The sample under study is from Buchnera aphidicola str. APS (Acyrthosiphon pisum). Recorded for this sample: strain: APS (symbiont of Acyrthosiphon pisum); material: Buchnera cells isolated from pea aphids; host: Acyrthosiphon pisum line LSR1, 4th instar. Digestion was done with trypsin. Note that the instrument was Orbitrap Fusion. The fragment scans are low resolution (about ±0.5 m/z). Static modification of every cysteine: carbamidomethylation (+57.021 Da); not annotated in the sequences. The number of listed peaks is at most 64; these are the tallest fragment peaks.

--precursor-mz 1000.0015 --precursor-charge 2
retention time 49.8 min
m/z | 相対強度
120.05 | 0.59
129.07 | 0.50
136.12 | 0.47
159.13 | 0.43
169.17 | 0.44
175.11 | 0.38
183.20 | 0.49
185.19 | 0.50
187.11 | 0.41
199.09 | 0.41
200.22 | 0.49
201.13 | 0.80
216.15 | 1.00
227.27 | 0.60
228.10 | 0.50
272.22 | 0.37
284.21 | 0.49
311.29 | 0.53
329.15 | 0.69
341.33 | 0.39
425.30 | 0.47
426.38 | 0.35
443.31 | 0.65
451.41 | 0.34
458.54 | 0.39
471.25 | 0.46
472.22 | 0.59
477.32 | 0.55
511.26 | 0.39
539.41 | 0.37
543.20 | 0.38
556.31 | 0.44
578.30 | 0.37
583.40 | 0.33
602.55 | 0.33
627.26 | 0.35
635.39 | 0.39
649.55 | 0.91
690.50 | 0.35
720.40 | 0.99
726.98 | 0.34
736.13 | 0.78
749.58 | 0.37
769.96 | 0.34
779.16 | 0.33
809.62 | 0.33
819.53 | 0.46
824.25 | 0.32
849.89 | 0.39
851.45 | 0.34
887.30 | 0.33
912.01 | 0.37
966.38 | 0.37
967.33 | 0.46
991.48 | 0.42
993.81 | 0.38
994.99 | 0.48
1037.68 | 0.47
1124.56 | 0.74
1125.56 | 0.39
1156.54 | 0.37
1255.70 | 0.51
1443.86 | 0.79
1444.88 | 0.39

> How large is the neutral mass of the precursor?
The value is 1997.988 Da, the product of (m/z − 1.00728) and 2.

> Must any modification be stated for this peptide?
Negative.

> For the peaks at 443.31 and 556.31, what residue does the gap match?
The distance between the peaks is 113.00, which fits the residue mass of leucine or isoleucine (L/I), 113.08.

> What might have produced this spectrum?
NTINISTMSAFVAATCGLK, 99%

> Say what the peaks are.
120.05: immonium F
199.09: b2-NH3
216.15: b2
311.29: b3-H2O
329.15: b3
425.30: b4-H2O
443.31: b4
477.32: y4
556.31: b5
578.30: y5
649.55: y6
720.40: y7
779.16: y15++
819.53: y8
966.38: y9
991.48: precursor-H2O++
1037.68: y10
1124.56: y11
1125.56: y11 13C
1255.70: y12
1443.86: y14
1444.88: y14 13C

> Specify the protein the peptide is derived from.
Anthranilate phosphoribosyltransferase (trpD, P57367), residues 86 to 104.

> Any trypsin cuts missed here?
Zero.